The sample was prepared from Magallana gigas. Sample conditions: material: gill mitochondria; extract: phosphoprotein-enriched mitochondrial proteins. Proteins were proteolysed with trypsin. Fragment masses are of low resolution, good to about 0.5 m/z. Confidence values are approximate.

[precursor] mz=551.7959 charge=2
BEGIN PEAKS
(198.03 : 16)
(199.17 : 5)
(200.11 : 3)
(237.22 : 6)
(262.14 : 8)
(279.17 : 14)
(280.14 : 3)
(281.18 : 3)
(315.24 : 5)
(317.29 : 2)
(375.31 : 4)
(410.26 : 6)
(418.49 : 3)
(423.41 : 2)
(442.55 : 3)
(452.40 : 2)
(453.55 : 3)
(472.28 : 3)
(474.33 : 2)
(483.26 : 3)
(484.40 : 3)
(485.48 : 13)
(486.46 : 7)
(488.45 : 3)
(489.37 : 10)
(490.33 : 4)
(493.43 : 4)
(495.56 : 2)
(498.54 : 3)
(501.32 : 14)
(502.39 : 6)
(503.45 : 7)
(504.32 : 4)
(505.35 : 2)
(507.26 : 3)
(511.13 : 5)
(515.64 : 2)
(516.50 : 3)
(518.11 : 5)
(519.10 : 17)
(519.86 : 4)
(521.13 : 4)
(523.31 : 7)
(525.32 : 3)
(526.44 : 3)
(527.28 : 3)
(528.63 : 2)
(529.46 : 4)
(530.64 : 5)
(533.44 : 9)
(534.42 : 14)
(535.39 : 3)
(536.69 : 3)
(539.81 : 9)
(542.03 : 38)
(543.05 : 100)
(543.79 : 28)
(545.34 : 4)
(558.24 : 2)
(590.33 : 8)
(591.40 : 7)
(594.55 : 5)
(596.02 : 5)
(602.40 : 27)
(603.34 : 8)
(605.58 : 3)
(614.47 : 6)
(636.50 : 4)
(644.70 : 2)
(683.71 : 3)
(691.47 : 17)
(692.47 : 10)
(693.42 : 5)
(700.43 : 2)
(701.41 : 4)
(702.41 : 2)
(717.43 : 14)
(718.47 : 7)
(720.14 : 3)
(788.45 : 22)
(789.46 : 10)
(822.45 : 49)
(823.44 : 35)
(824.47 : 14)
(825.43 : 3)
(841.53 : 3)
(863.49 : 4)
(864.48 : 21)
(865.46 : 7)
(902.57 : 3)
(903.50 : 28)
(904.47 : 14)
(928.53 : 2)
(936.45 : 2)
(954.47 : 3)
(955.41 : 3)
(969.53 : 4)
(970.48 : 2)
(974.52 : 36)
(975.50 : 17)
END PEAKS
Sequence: KADADINLSR
Assignment confidence: 0.99
Mods: none
Matched intensity: 39%
Bonds covered: 9 of 9
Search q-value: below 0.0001
Neutral mass: 1101.577 Da
Labelled peaks: y2 at 262.14 | b3 at 315.24 | y3 at 375.31 | y4-NH3 at 472.28 | b5-H2O at 483.26 | y4 at 489.37 | y4 iso1 at 490.33 | b5 at 501.32 | b5 iso1 at 502.39 | precursor-H2O^2 at 543.05 | y5 at 602.40 | y5 iso1 at 603.34 | y6 at 717.43 | y6 iso1 at 718.47 | y7 at 788.45 | y7 iso1 at 789.46 | b8 at 841.53 | y8 at 903.50 | y8 iso1 at 904.47 | b9 at 928.53 | y9 at 974.52 | y9 iso1 at 975.50